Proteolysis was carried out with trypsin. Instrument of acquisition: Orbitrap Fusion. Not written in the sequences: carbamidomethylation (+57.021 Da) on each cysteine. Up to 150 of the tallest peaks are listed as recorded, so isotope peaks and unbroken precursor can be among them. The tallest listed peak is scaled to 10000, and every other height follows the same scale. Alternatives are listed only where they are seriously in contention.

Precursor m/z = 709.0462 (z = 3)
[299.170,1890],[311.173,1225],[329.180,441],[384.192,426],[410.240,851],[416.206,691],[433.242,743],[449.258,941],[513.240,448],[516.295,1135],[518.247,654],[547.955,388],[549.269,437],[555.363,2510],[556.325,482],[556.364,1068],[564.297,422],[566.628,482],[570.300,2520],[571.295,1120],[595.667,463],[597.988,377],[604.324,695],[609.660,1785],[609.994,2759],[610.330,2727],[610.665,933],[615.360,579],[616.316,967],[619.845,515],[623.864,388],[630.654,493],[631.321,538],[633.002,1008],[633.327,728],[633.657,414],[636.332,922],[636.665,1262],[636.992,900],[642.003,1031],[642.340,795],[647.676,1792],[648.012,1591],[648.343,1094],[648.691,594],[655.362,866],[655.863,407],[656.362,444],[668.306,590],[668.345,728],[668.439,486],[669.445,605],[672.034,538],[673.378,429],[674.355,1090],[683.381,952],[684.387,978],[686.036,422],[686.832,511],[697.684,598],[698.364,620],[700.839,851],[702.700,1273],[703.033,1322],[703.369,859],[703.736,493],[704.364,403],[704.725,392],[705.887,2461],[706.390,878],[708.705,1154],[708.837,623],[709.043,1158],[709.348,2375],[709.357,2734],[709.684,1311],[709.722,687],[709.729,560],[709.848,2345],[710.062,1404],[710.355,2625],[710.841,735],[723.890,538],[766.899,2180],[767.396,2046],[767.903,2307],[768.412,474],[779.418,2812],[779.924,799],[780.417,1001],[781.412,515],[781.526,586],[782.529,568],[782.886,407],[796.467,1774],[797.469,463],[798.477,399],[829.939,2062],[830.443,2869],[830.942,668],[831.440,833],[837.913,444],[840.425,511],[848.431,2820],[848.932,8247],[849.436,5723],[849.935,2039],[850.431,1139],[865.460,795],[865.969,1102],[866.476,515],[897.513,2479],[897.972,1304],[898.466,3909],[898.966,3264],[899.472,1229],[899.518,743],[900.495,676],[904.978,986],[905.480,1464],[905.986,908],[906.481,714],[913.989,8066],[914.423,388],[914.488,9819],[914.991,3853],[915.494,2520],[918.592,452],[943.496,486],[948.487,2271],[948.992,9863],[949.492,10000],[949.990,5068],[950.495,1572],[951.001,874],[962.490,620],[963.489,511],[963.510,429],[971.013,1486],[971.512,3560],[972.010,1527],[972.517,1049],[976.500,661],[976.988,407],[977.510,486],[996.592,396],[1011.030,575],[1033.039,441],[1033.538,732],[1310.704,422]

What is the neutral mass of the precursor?
Neutral mass = 3 × (m/z − 1.00728) = 2124.117 Da.

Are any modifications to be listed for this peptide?
The answer is no.

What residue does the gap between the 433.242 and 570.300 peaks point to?
The observed gap, 137.058, agrees with the residue mass of histidine (H), 137.059.

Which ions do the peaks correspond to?
433.24: y(4)
570.30: y(5)
683.38: y(6)
796.47: y(7)
897.51: y(8)
449.26: y(8)++
996.59: y(9)
619.85: y(11)++
655.36: y(12)++
705.89: y(13)++
779.42: y(14)++
829.94: y(15)++
865.46: y(16)++
913.99: y(17)++
609.66: y(17)+++
971.01: y(18)++
647.68: y(18)+++
299.17: b(3)
416.21: y(4)-NH3
904.98: y(17)-H2O++
905.48: y(17)-NH3++
962.49: y(18)-NH3++
609.99: y(17)+++ iso1
610.33: y(17)+++ iso2
610.67: y(17)+++ iso3
648.01: y(18)+++ iso1
648.34: y(18)+++ iso2
655.86: y(12)++ iso1
656.36: y(12)++ iso2
706.39: y(13)++ iso1
779.92: y(14)++ iso1
797.47: y(7) iso1
798.48: y(7) iso2
830.44: y(15)++ iso1
830.94: y(15)++ iso2
831.44: y(15)++ iso3
865.97: y(16)++ iso1
866.48: y(16)++ iso2
905.99: y(17)-NH3++ iso1
906.48: y(17)-NH3++ iso2
914.49: y(17)++ iso1
914.99: y(17)++ iso2
915.49: y(17)++ iso3

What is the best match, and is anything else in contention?
AINPATFTAQNVTLIHQGTK [0.99]
Likely also present: NITVYSTCEHHLLPIIGR (3+), giving b(3) 329.18, y(5) 555.36, y(6) 668.44, y(7) 781.53, y(8) 918.59